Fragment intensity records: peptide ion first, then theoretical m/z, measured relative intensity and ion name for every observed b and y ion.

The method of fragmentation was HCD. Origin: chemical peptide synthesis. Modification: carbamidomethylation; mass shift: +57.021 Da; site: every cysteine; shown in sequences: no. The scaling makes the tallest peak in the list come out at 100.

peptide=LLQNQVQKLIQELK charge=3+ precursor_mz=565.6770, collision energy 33
147.113; 17 [y1]
227.175; 33 [b2]
260.197; 28 [y2]
355.234; 4 [b3]
389.239; 8 [y3]
436.284; 5 [y7^2+]
469.277; 3 [b4]
476.782; 3 [b8^2+]
517.298; 20 [y4]
533.324; 1 [b9^2+]
549.848; 5 [y9^2+]
597.336; 5 [b5]
613.877; 8 [y10^2+]
630.382; 24 [y5]
670.898; 46 [y11^2+]
696.404; 3 [b6]
718.417; 9 [b12^2+]
734.928; 100 [y12^2+]
743.466; 22 [y6]
774.959; 3 [b13^2+]
791.470; 59 [y13^2+]
824.462; 4 [b7]
871.561; 17 [y7]
952.557; 8 [b8]
999.620; 17 [y8]
1065.641; 3 [b9]
1098.688; 12 [y9]
1226.747; 4 [y10]
1340.790; 4 [y11]

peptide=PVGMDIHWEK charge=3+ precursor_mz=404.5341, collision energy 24
147.113; 12 [y1]
197.128; 25 [b2]
254.150; 4 [b3]
276.155; 5 [y2]
300.150; 18 [y4^2+]
356.692; 66 [y5^2+]
375.684; 6 [b7^2+]
414.206; 7 [y6^2+]
462.235; 29 [y3]
468.723; 4 [b8^2+]
479.726; 11 [y7^2+]
500.217; 40 [b5]
508.237; 100 [y8^2+]
533.245; 7 [b9^2+]
557.771; 47 [y9^2+]
599.294; 30 [y4]
613.301; 3 [b6]
712.378; 9 [y5]
750.360; 4 [b7]
827.405; 25 [y6]
958.445; 4 [y7]
1015.467; 11 [y8]

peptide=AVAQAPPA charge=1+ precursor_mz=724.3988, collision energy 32
171.113; 3 [b2]
187.108; 15 [y2]
242.150; 3 [b3]
284.160; 100 [y3]
355.198; 6 [y4]
370.208; 6 [b4]
441.246; 7 [b5]
538.298; 1 [b6]

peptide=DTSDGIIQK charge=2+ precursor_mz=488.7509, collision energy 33
147.113; 48 [y1]
217.082; 50 [b2]
275.171; 58 [y2]
304.114; 2 [b3]
388.255; 68 [y3]
419.141; 1 [b4]
476.162; 7 [b5]
501.340; 9 [y4]
558.361; 61 [y5]
589.246; 3 [b6]
673.388; 43 [y6]
760.420; 100 [y7]
861.468; 1 [y8]

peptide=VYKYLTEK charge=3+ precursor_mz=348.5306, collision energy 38
147.113; 100 [y1]
276.155; 42 [y2]
377.203; 100 [y3]
490.287; 32 [y4]
653.350; 43 [y5]
781.445; 8 [y6]

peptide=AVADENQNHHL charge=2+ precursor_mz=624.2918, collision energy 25
171.113; 34 [b2]
242.150; 10 [b3]
269.161; 6 [y2]
357.177; 5 [b4]
381.686; 1 [y6^2+]
406.220; 4 [y3]
446.207; 7 [y7^2+]
486.219; 5 [b5]
503.720; 21 [y8^2+]
520.263; 8 [y4]
539.239; 100 [y9^2+]
558.745; 11 [b10^2+]
588.773; 10 [y10^2+]
600.262; 2 [b6]
648.321; 6 [y5]
728.321; 4 [b7]
762.364; 16 [y6]
842.364; 1 [b8]
891.407; 15 [y7]
979.423; 3 [b9]
1006.434; 25 [y8]
1077.471; 62 [y9]

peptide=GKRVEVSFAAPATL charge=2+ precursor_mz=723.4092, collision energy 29
132.102; 1 [y1]
186.124; 2 [b2]
233.150; 22 [y2]
304.187; 2 [y3]
401.239; 57 [y4]
452.256; 2 [b8^2+]
472.277; 8 [y5]
487.775; 8 [b9^2+]
523.293; 17 [b10^2+]
570.336; 3 [b5]
571.819; 14 [b11^2+]
607.338; 12 [b12^2+]
657.862; 8 [b13^2+]
669.404; 4 [b6]
756.436; 2 [b7]
903.505; 5 [b8]
974.542; 18 [b9]
1045.579; 100 [b10]
1213.669; 8 [b12]

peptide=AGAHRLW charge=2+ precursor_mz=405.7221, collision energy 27
129.066; 17 [b2]
200.103; 6 [b3]
205.097; 28 [y1]
247.135; 12 [b5^2+]
303.677; 15 [b6^2+]
306.174; 63 [y4^2+]
318.181; 7 [y2]
337.162; 5 [b4]
341.693; 55 [y5^2+]
370.204; 100 [y6^2+]
474.282; 33 [y3]
493.263; 17 [b5]
606.347; 16 [b6]
611.341; 48 [y4]
682.378; 26 [y5]
739.400; 22 [y6]

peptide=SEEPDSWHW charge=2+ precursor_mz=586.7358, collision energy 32
205.097; 26 [y1]
217.082; 100 [b2]
342.156; 59 [y2]
346.124; 14 [b3]
414.177; 23 [y6^2+]
528.235; 12 [y3]
615.267; 20 [y4]
730.294; 15 [y5]
827.347; 90 [y6]
956.390; 11 [y7]